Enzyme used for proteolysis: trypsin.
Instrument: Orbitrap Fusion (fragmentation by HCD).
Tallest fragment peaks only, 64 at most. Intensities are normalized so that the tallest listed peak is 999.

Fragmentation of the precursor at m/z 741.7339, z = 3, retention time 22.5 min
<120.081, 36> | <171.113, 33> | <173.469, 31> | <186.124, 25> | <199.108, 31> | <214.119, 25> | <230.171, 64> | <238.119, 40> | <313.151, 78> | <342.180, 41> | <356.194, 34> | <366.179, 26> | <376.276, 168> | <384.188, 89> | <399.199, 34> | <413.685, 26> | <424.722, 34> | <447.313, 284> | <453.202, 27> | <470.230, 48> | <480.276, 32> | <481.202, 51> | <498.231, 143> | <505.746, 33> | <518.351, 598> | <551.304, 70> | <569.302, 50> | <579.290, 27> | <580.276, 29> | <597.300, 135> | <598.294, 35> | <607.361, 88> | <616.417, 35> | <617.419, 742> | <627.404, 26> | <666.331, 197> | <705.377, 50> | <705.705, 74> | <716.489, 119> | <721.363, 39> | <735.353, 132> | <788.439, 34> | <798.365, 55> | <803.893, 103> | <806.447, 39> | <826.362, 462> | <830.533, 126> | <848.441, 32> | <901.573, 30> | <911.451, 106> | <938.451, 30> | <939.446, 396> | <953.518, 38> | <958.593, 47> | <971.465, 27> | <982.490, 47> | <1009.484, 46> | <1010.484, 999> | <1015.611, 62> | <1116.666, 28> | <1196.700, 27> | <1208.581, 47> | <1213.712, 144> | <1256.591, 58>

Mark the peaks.
376.276 y(1), 447.313 y(2), 518.351 y(3), 617.419 y(4), 716.489 y(5), 830.533 y(6), 901.573 y(7), 958.593 y(8), 1015.611 y(9), 1116.666 y(10), 1213.712 y(11), 607.361 y(11)^2+, 551.304 b(3), 666.331 b(4), 826.362 b(5), 939.446 b(6), 1010.484 b(7), 1208.581 b(9), 798.365 a(5), 911.451 a(6), 982.490 a(7), 171.113 internal-VA, 186.124 internal-NV-CO, 199.108 internal-PT, 214.119 internal-NV, 313.151 internal-PTGG, 342.180 internal-GANV, 384.188 internal-PTGGA, 498.231 internal-PTGGAN, 230.171 whole tag

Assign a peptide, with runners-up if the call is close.
* [TMT6plex]-SYADC[Carbamidomethyl]IAPTGGANVVAAK[TMT6plex] 0.99

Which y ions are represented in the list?
y1, y2, y3, y4, y5, y6, y7, y8, y9, y10 and y11.

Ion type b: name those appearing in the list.
b3, b4, b5, b6, b7 and b9.

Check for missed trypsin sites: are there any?
None were missed.